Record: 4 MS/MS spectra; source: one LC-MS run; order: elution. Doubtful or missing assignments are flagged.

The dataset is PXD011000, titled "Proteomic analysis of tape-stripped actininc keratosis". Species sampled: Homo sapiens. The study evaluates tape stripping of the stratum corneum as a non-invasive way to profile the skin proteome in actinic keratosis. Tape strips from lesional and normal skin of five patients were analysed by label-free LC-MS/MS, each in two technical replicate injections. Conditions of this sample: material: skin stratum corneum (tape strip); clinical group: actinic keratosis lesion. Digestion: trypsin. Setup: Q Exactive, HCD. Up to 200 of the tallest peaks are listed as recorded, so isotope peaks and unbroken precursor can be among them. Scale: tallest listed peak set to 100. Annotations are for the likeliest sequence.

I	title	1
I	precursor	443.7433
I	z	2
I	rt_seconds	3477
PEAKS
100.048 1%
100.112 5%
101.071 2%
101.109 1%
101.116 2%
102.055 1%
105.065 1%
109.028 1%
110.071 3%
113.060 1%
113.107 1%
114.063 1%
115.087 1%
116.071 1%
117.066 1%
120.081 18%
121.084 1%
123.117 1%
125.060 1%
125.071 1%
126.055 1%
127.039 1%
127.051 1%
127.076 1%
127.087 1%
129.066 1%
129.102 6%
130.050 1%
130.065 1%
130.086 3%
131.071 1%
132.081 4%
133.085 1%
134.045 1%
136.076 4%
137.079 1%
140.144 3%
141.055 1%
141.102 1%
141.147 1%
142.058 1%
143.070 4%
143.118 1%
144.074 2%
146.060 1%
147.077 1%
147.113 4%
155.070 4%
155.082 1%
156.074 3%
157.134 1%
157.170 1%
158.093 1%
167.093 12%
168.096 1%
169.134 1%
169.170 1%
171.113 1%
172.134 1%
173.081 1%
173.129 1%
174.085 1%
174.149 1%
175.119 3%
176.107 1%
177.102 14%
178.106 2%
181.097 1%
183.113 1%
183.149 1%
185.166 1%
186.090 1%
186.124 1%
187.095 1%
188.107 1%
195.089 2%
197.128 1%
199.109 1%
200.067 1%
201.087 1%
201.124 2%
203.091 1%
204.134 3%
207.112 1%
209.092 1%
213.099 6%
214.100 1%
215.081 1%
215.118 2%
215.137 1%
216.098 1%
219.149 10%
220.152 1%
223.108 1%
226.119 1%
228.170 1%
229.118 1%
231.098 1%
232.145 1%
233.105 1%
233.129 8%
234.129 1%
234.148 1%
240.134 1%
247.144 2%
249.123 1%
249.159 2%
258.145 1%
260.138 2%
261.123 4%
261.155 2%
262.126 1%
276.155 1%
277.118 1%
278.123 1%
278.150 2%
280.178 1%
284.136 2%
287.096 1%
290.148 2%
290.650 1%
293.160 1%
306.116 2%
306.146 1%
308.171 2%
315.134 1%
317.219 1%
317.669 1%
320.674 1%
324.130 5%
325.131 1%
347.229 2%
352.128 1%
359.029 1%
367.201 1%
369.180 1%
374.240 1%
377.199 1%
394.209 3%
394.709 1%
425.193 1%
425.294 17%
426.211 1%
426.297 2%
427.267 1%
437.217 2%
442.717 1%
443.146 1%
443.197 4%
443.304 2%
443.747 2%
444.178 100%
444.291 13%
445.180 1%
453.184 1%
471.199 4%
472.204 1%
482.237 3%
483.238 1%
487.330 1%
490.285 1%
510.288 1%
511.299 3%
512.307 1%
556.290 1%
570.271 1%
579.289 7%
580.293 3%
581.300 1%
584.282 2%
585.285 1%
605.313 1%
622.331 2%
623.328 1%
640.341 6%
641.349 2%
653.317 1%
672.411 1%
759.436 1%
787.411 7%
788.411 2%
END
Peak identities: 147.113 is y1 +K | 204.134 is y2 +G | 317.219 is y3 +I | 511.299 is y4 +H[Carbamidomethyl] | 640.341 is y5 +E | 320.674 is y5++ | 787.411 is y6 +F | 394.209 is y6++ | 247.144 is b2 +VF | 570.271 is b4 +EH[Carbamidomethyl] | 129.102 is y1-H2O | 130.086 is y1-NH3 | 186.124 is y2-H2O | 622.331 is y5-H2O | 219.149 is a2 | 443.747 is prec++ | 437.217 is int(EH[Carbamidomethyl]I) | 471.199 is int(FEH[Carbamidomethyl]) | 584.282 is int(FEH[Carbamidomethyl]I) | 101.109 is K immonium | 102.055 is E immonium | 110.071 is H immonium | 120.081 is F immonium | 121.084 is F immonium M+1 | 220.152 is a2 M+1 | 394.709 is y6++ M+1 | 472.204 is int(FEH[Carbamidomethyl]) M+1 | 512.307 is y4 M+1 | 585.285 is int(FEH[Carbamidomethyl]I) M+1 | 623.328 is y5-H2O M+1 | 641.349 is y5 M+1 | 788.411 is y6 M+1
Putative IDs:
#1 VFEH[Carbamidomethyl]IGK (confidence 75%)
#2 other (confidence 25%)

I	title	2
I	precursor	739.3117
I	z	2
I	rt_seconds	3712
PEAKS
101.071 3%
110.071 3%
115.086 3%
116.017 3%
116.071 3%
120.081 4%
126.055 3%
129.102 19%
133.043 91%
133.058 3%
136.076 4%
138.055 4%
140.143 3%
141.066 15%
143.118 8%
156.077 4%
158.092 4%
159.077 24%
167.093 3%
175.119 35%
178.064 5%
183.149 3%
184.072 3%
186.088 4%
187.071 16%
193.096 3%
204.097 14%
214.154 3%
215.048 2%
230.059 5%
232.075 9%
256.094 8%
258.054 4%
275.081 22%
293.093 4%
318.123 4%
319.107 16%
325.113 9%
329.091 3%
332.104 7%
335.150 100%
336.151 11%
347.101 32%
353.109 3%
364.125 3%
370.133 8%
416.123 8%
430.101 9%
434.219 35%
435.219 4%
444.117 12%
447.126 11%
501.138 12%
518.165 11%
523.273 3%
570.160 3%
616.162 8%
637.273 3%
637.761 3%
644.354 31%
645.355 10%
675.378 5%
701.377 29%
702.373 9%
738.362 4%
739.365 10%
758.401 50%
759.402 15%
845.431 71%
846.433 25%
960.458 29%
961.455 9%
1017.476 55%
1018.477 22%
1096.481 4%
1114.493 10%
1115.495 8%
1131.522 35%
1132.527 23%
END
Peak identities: 175.119 is y1 +R | 335.150 is y2 +C[Carbamidomethyl] | 434.219 is y3 +V | 644.354 is y5 +PL | 701.377 is y6 +G | 758.401 is y7 +G | 845.431 is y8 +S | 960.458 is y9 +D | 1017.476 is y10 +G | 1131.522 is y11 +N | 187.071 is b2 +N[Deamidated]A | 347.101 is b3 +C[Carbamidomethyl] | 518.165 is b5 +NG | 158.092 is y1-NH3 | 318.123 is y2-NH3 | 1114.493 is y11-NH3 | 637.273 is y12-H2O++ | 637.761 is y12-NH3++ | 329.091 is b3-H2O | 444.117 is b4-NH3 | 501.138 is b5-NH3 | 616.162 is b6-NH3 | 159.077 is a2 | 319.107 is a3 | 232.075 is int(AC[Carbamidomethyl]) | 275.081 is int(C[Carbamidomethyl]N) | 332.104 is int(C[Carbamidomethyl]NG) | 447.126 is int(C[Carbamidomethyl]NGD) | 133.043 is C(cam) immonium | 336.151 is y2 M+1 | 435.219 is y3 M+1 | 645.355 is y5 M+1 | 759.402 is y7 M+1 | 846.433 is y8 M+1 | 961.455 is y9 M+1 | 1018.477 is y10 M+1 | 1115.495 is y11-NH3 M+1 | 1132.527 is y11 M+1
Putative IDs:
#1 N[Deamidated]AC[Carbamidomethyl]NGDSGGPLVC[Carbamidomethyl]R (confidence 95%)
Protein's organism: Homo sapiens; Order not fixed by the main ion series: N1-A2, P10-L11

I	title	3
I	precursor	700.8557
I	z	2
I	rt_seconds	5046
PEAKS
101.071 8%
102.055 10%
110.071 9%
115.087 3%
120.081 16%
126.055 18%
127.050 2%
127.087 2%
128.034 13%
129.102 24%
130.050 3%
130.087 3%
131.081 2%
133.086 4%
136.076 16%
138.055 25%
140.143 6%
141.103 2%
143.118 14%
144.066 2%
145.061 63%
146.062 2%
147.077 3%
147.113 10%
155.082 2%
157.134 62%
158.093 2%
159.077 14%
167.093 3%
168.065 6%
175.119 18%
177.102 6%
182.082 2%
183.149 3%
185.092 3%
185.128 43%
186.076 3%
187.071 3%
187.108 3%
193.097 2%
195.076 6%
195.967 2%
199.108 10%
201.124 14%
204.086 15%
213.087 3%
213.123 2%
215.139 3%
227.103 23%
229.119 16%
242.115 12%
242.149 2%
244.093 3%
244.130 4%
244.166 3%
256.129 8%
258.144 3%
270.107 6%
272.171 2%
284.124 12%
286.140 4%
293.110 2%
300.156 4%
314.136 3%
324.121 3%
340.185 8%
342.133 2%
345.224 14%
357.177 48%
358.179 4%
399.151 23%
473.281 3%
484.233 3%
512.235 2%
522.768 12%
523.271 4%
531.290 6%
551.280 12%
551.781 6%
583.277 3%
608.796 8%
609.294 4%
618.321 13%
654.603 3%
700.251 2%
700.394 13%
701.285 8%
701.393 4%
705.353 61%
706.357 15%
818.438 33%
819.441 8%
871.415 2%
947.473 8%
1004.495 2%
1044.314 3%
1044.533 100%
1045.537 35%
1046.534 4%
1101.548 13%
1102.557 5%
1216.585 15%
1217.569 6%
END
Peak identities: 175.119 is y1 +R | 345.224 is y3 +GL | 531.290 is y5 +GE | 618.321 is y6 +S | 705.353 is y7 +S | 818.438 is y8 +I | 947.473 is y9 +E | 1044.533 is y10 +P | 522.768 is y10++ | 1216.585 is y11 +D[Carbamidomethyl] | 608.796 is y11++ | 185.128 is b2 +AL | 357.177 is b3 +D[Carbamidomethyl] | 583.277 is b5 +PE | 158.093 is y1-NH3 | 157.134 is a2 | 127.050 is int(SG-H2O) | 145.061 is int(SG) | 159.077 is int(GE-CO) | 187.071 is int(GE) | 199.108 is int(PE-CO) | 201.124 is int(IS) | 227.103 is int(PE) | 242.115 is int(D[Carbamidomethyl]P-CO) | 244.093 is int(GEG) | 258.144 is int(LD[Carbamidomethyl]-CO) | 270.107 is int(D[Carbamidomethyl]P) | 286.140 is int(LD[Carbamidomethyl]) | 300.156 is int(EGL) | 340.185 is int(PEI) | 399.151 is int(D[Carbamidomethyl]PE) | 512.235 is int(LD[Carbamidomethyl]PE) | 102.055 is E immonium | 146.062 is int(SG) M+1 | 358.179 is b3 M+1 | 523.271 is y10++ M+1 | 609.294 is y11++ M+1 | 706.357 is y7 M+1 | 819.441 is y8 M+1 | 1045.537 is y10 M+1 | 1046.534 is y10 M+2
Putative IDs:
#1 ALD[Carbamidomethyl]PEISSGEGLR (confidence 70%)
#2 other (confidence 30%)

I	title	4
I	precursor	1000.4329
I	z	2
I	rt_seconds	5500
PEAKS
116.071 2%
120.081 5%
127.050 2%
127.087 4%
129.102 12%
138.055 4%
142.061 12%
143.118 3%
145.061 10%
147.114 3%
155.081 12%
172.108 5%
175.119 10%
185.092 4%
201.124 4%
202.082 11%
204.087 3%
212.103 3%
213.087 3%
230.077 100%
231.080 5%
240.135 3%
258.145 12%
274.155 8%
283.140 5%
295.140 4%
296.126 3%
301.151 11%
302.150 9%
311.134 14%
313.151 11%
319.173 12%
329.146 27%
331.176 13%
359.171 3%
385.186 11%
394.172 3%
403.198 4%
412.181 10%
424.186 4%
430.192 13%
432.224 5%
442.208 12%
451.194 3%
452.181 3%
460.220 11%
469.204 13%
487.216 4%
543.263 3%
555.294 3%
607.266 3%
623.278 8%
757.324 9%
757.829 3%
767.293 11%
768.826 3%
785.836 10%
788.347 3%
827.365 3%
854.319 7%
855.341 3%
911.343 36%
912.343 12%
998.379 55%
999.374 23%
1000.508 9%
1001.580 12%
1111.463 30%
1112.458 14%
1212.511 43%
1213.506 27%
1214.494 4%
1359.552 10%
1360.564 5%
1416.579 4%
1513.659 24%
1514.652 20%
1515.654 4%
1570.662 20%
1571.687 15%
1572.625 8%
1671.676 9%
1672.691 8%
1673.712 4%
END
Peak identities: 175.119 is y1 +R | 319.173 is y3 +GS | 607.266 is y5 +C[Carbamidomethyl]Q | 767.293 is y6 +C[Carbamidomethyl] | 854.319 is y7 +S | 911.343 is y8 +G | 998.379 is y9 +S | 1111.463 is y10 +L | 1212.511 is y11 +T | 1359.552 is y12 +F | 1416.579 is y13 +G | 1513.659 is y14 +P | 757.324 is y14++ | 1570.662 is y15 +G | 785.836 is y15++ | 230.077 is b2 +[Carbamidomethyl]-DG | 329.146 is b3 +V | 430.192 is b4 +T | 487.216 is b5 +G | 788.347 is b8 +PGF | 302.150 is y3-NH3 | 827.365 is y16-H2O++ | 311.134 is b3-H2O | 412.181 is b4-H2O | 469.204 is b5-H2O | 623.278 is b7-H2O | 145.061 is a1 | 202.082 is a2 | 301.151 is a3 | 127.087 is int(GP-CO) | 155.081 is int(GP) | 201.124 is int(VT) | 212.103 is int(GPG) | 240.135 is int(GVT-H2O) | 258.145 is int(GVT) | 313.151 is int(TGPG) | 359.171 is int(GPGF) | 403.198 is int(PGFT) | 120.081 is F immonium | 231.080 is b2 M+1 | 757.829 is y14++ M+1 | 912.343 is y8 M+1 | 999.374 is y9 M+1 | 1112.458 is y10 M+1 | 1213.506 is y11 M+1 | 1360.564 is y12 M+1 | 1514.652 is y14 M+1 | 1515.654 is y14 M+2
Putative IDs:
#1 [Carbamidomethyl]-DGVTGPGFTLSGSC[Carbamidomethyl]C[Carbamidomethyl]QGSR (confidence 65%)
#2 other (confidence 35%)